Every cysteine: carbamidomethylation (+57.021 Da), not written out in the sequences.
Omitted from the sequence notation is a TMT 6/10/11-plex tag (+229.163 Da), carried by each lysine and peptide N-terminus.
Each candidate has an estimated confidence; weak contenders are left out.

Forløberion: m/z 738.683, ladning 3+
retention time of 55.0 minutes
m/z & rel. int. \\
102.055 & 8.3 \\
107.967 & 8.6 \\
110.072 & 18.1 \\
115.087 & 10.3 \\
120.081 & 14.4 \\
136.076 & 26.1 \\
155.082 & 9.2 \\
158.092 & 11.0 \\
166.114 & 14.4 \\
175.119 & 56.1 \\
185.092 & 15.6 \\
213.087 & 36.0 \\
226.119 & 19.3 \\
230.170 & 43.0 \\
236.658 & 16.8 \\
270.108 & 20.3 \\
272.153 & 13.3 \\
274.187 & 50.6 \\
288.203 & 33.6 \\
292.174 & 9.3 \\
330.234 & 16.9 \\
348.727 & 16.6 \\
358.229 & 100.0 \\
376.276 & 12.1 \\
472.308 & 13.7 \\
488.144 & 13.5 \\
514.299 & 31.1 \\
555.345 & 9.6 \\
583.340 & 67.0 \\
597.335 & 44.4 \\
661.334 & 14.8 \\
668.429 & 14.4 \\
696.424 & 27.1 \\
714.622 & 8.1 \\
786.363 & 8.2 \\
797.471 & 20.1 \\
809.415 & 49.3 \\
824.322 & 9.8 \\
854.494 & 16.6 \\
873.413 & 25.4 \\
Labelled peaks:
ion	m/z
b_1	358.229
b_3	583.340
y_1	175.119
y_7-CH4SO	809.415
y_5-CH4SO	597.335
tag ion	230.170
internal-PD	213.087
y_2	288.203
y_4	514.299
b_4	696.424
y_7	873.413
internal-GPD	270.108
b_5	797.471
internal-PQ	226.119
a_1	330.234
b_6	854.494
internal-PD-CO	185.092
y_5	661.334
a_4	668.429
internal-PDCD	488.144
y_1-NH3	158.092
a_3	555.345
internal-GP	155.082
immonium E	102.055
Best match: QPQITGPDCDPDM[Oxidation]PELR - high
Modifications: oxidation on M13 | Calculated monoisotopic mass: 2213.0296 Da | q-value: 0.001 | Organism: Mus musculus | Observed mass: 2213.027 Da

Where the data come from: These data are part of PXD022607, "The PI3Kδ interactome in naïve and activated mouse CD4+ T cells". Taxonomy: Mus musculus. Sample conditions: material: CD4+ T cell blasts; extract: streptavidin affinity purification; mixed: p110δ-AviTag vs control pull-down, unstimulated vs TCR-stimulated. The peptides result from digestion with trypsin. The mass spectrometer used was Q Exactive Plus, with HCD as the fragmentation method.